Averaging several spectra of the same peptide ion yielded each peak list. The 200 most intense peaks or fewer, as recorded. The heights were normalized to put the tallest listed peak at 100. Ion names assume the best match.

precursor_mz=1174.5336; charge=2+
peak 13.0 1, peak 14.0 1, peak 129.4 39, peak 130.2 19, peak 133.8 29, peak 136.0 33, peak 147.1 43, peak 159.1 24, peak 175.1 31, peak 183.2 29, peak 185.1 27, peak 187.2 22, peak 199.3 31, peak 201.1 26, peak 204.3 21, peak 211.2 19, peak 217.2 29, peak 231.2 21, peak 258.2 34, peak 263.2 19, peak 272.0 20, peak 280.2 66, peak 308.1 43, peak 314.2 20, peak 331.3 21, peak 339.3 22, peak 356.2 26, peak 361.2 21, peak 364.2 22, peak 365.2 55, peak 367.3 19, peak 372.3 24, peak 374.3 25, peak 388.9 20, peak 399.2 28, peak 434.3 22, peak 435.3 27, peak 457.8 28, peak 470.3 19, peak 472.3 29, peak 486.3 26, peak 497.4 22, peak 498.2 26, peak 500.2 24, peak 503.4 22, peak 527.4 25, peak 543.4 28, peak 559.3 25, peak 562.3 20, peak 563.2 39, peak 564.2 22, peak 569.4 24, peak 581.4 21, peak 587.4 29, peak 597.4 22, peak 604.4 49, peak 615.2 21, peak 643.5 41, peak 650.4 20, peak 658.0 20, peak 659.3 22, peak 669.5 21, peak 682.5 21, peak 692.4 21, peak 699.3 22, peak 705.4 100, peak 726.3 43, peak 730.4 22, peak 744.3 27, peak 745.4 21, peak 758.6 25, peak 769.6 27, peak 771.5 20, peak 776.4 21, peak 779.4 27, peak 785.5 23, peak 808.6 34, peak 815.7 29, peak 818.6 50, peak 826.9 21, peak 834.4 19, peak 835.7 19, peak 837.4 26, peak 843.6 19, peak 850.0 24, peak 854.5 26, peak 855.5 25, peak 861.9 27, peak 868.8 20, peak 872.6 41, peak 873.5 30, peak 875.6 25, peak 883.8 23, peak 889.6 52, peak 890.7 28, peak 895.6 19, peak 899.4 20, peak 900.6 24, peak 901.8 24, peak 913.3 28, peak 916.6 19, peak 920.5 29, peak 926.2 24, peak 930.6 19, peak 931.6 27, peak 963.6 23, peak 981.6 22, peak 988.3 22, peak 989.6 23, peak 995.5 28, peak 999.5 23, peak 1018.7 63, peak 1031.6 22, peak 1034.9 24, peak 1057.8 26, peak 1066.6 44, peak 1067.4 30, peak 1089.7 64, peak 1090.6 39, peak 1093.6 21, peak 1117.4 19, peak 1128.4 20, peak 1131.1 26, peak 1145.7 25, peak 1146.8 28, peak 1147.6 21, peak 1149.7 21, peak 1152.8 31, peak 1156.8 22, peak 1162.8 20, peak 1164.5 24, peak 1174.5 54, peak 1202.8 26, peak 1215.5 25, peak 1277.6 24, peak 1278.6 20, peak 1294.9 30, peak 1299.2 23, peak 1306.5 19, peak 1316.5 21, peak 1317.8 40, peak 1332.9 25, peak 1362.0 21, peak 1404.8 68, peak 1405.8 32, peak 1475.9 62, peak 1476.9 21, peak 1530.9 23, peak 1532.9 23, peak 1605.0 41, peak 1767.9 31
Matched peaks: y(1) at 147.1, y(3) at 374.3, y(4) at 503.4, y(5) at 604.4, y(6) at 705.4, y(7) at 818.6, y(8) at 889.6, y(9) at 1018.7, y(10) at 1089.7, y(11) at 1202.8, y(12) at 1317.8, y(13) at 1404.8, y(14) at 1475.9, y(15) at 1605.0, y(16) at 1767.9, b(2) at 308.1, b(3) at 365.2, b(5) at 581.4, b(6) at 744.3, b(9) at 1031.6, y(2)-NH3 at 258.2, y(4)-NH3 at 486.3, y(8)-NH3 at 872.6, b(4)-H2O at 434.3, b(5)-H2O at 563.2, b(6)-H2O at 726.3, a(2) at 280.2, Y immonium at 136.0, y(8)+i at 890.7, y(10)+i at 1090.6, y(13)+i at 1405.8, y(14)+i at 1476.9
Candidate sequences: {"C(cam)FGSEYEASDLAEAITTEVQK": 0.99}
Backbone bonds with an ion: 17 of 20
Stretches of unproven order: C1-F2, S4-E5, V19-Q20

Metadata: The sample originates from Zea mays. The experiment used HCD for fragmentation. Fragment m/z values are accurate only to about 0.5.